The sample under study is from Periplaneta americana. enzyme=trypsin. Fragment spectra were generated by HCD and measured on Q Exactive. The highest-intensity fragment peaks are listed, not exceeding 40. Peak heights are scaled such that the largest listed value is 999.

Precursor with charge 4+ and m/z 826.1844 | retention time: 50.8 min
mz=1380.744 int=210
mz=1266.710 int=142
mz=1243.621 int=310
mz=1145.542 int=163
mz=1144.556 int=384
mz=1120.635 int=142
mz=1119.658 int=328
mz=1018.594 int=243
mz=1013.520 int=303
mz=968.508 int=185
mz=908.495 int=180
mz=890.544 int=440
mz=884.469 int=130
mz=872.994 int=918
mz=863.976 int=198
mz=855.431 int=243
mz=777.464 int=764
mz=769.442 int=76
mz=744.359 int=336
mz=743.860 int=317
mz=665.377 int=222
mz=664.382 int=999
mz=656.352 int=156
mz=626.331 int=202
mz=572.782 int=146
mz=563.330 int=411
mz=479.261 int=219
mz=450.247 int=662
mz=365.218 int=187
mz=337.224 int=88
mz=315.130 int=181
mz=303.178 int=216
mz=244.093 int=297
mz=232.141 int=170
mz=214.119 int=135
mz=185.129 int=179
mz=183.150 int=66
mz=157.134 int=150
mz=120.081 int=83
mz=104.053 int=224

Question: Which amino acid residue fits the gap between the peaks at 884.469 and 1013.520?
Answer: The separation is 129.051, consistent with glutamate (E) at residue mass 129.043.

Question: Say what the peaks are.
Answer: M immonium = 104.053, F immonium = 120.081, a2 = 157.134, b2 = 185.129, VN internal = 214.119, y2 = 232.141, NE internal = 244.093, y3 = 303.178, NEA internal = 315.130, PGPI internal = 365.218, y4 = 450.247, PGPIN internal = 479.261, y5 = 563.330, b10^2 = 572.782, PGPINF internal = 626.331, b6 = 656.352, y6 = 664.382, b13^2 = 743.860, b13^2+i = 744.359, b7 = 769.442, y7 = 777.464, y16-H2O^2 = 863.976, y16^2 = 872.994, b8 = 884.469, y8 = 890.544, y17^2 = 908.495, y26^3 = 968.508, b9 = 1013.520, y9 = 1018.594, y10 = 1119.658, b10 = 1144.556, b11 = 1243.621, y11 = 1266.710, y12 = 1380.744

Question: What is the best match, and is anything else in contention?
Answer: LAVDKELDEMVNEAPGPINFTQLLTLFAGR, probability 0.99